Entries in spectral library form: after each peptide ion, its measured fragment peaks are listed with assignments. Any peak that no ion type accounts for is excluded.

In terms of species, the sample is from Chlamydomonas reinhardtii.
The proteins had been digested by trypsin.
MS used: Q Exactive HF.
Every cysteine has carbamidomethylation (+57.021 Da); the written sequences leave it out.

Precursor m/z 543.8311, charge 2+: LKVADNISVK
```
129.1023 = 237 y1-H2O+
130.0869 = 18 y1-NH3+
147.1129 = 36 y1+
201.1233 = 13 IS internal
230.0774 = 15 DN internal
242.1866 = 36 b2+
246.1804 = 14 y2+
315.1670 = 12 NIS internal
323.2438 = 11 b3-H2O+
333.2137 = 77 y3+
341.2540 = 39 b3+
400.1807 = 43 VADN internal
414.1973 = 29 ADNI internal
430.1962 = 20 DNIS internal
446.2965 = 18 y4+
560.3378 = 52 y5+
675.3628 = 116 y6+
746.4046 = 487 y7+
845.4733 = 999 y8+
973.5664 = 97 y9+
```
Assignment confidence: 0.99

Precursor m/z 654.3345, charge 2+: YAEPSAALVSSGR
```
102.0554 = 11 imm(E)
136.0757 = 32 imm(Y)
175.1187 = 41 y1+
207.1122 = 49 a2+
215.1130 = 12 y2-NH3+
232.1406 = 18 y2+
235.1076 = 64 b2+
406.2066 = 49 y4+
472.7570 = 57 y10++
505.2726 = 119 y5+
618.3536 = 197 y6+
689.3915 = 99 y7+
847.4621 = 204 y9+
944.5132 = 999 y10+
```
Assignment confidence: 0.99